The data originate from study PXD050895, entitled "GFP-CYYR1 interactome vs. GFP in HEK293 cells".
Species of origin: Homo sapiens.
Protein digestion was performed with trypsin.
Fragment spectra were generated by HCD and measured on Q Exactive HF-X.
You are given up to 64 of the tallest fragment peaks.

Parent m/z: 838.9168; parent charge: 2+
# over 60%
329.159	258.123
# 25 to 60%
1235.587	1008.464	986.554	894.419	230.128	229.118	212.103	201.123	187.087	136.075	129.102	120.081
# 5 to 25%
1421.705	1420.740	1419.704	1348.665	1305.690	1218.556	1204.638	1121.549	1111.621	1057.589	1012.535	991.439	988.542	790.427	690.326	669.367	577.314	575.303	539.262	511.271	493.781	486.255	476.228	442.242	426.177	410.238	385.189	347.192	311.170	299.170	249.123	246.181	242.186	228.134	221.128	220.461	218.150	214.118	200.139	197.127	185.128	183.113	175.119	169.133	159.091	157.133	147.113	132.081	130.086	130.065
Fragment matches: y1 +K 147.113 | y2 +A 218.150 | y3 +E 347.192 | y4 +E 476.228 | y5 +V 575.303 | y6 +D 690.326 | y8 +GF 894.419 | y9 +N 1008.464 | y10 +L 1121.549 | y11 +N 1235.587 | y12 +L 1348.665 | y13 +A 1419.704 | b2 +AW 258.123 | b3 +A 329.159 | b4 +L 442.242 | b6 +NL 669.367 | y1-H2O 129.102 | y1-NH3 130.086 | y2-H2O 200.139 | y2-NH3 201.123 | y9-NH3 991.439 | y11-NH3 1218.556 | b5-NH3 539.262 | a2 230.128 | int AL-CO 157.133 | int AL 185.128 | int LN 228.134 | int VE 229.118 | int ALN 299.170 | Imm-F 120.081 | Imm-W 159.091
ID: AWALNLNGFDVEEAK, probability 0.99
PTMs: none
Molecular formula: C76H113N19O24
Bond coverage: 12 of 14
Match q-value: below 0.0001
Protein's organism: Homo sapiens